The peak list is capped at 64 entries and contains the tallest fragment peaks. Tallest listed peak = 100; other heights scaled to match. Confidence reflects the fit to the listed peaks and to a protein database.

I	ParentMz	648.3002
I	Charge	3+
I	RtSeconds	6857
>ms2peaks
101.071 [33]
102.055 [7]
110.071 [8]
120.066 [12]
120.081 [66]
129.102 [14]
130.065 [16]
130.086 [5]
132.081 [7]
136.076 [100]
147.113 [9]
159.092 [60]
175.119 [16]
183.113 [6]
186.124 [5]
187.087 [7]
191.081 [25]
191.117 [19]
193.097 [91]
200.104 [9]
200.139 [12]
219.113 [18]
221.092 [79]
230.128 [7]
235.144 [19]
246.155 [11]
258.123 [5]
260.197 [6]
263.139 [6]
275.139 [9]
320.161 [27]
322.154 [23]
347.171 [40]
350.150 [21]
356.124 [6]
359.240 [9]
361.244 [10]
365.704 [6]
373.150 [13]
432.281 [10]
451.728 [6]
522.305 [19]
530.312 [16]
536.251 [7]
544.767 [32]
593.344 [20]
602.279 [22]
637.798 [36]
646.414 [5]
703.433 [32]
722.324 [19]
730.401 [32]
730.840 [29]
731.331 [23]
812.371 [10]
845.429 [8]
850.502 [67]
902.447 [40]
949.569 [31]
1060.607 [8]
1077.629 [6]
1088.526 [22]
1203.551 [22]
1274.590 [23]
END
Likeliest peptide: GYVYWADWGDHAYIAR [almost certain, 99%]
Modifications: none | Molecular formula: C93H119N23O24 | Calculated mass: 1941.8798 Da | Error: -0.5 ppm | Intensity explained: 61% | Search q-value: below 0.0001 | Precursor neutral mass: 1941.879 Da | Residues whose order the peaks leave open: G1-Y2
Assigned peaks:
175.119  y1+ +R
246.155  y2+ +A
359.240  y3+ +I
522.305  y4+ +Y
593.344  y5+ +A
730.401  y6+ +H
365.704  y6++
845.429  y7+ +D
902.447  y8+ +G
451.728  y8++
1088.526  y9+ +W
544.767  y9++
1203.551  y10+ +D
602.279  y10++
1274.590  y11+ +A
637.798  y11++
730.840  y12++ +W
812.371  y13++ +Y
221.092  b2+ +GY
320.161  b3+ +V
536.251  y9-NH3++
722.324  b6-H2O+
193.097  a2+
230.128  int(WA-CO)
235.144  int(YV-CO)
258.123  int(WA)
263.139  int(YV)
322.154  int(YW-CO)
350.150  int(YW)
373.150  int(WAD)
110.071  imm H
136.076  imm Y
159.092  imm W
Probably mixed in: FAQVFGTLATLK/2 at m/z 648.37, with y1+ 147.113, b2+ 219.113, y2+ 260.197, b3+ 347.171, y3+ 361.244, y4+ 432.281, y6+ 646.414, y7+ 703.433, y8+ 850.502, y9+ 949.569, y10+ 1077.629

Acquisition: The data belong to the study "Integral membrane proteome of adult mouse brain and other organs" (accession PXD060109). In terms of species, the sample is from Mus musculus. Sample details: genotype: wild type; material: kidney; extract: integral membrane fraction (carbonate-extracted); time: adult. Digestion enzyme: trypsin.